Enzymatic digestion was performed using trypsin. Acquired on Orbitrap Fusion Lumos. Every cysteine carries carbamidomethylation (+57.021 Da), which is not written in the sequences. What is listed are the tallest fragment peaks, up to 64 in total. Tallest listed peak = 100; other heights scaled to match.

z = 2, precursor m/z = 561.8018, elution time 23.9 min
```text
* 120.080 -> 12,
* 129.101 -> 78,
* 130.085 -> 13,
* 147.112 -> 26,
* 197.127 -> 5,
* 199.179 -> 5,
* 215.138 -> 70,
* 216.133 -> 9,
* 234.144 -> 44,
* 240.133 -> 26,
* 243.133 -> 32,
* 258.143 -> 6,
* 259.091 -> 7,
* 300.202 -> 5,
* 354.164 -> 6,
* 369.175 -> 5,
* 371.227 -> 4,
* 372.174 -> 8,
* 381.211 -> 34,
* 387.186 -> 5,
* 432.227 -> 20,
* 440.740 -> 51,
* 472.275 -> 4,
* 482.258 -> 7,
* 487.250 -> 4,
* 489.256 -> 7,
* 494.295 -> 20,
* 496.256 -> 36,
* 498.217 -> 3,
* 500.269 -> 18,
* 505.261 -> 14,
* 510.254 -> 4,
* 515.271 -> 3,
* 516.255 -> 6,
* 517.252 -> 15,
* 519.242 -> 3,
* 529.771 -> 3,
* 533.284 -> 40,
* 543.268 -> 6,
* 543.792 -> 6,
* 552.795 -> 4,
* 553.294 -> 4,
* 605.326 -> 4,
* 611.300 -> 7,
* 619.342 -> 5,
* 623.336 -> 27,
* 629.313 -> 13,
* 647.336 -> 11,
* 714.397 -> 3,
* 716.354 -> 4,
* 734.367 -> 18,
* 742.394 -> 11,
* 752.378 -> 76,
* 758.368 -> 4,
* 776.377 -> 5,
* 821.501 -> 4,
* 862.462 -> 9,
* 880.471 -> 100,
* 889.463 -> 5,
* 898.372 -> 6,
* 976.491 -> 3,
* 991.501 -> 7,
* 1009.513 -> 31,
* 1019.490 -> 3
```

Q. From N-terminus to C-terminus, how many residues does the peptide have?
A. Length: 9 residues.

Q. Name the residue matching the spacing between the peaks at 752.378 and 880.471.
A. Difference 128.093, in line with lysine (K) (residue mass 128.095).

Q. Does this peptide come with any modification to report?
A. No modification to report.

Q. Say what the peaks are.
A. y1 +K 147.112, y2 +S 234.144, y3 +F 381.211, y4 +I 494.295, y5 +E 623.336, y6 +E 752.378, y7 +K 880.471, y7^2+ 440.740, y8 +E 1009.513, y8^2+ 505.261, b2 +LE 243.133, b3 +K 371.227, b4 +E 500.269, b5 +E 629.313, b6 +I 742.394, b7 +F 889.463, b8 +S 976.491, y1-H2O 129.101, y1-NH3 130.085, y2-H2O 216.133, y5-H2O 605.326, y6-H2O 734.367, y7-H2O 862.462, y7-NH3^2+ 432.227, y8-H2O 991.501, y8-H2O^2+ 496.256, b4-H2O 482.258, b5-H2O 611.300, a2 215.138, a4 472.275, a6 714.397, p-H2O^2+ 552.795, p-NH3^2+ 553.294, int. EK-H2O 240.133, int. EK 258.143, int. EE 259.091, int. EEI-H2O 354.164, int. EKE-H2O 369.175, int. EEI 372.174, int. EKE 387.186, int. EEIF 519.242, imm F 120.080

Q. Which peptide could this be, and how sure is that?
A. LEKEEIFSK
Est. probability: 99%
Could also be: nothing close

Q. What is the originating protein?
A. DNA-binding protein (Fjoh_2199, A5FHT6), residues 12 to 20.

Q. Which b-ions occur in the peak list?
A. b2, b3, b4, b5, b6, b7 and b8.

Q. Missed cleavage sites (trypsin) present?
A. It contains 1, located after K3.

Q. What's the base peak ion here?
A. The identity of the m/z 880.471 peak is y7: the last 7 residues (KEEIFSK), charge 1+.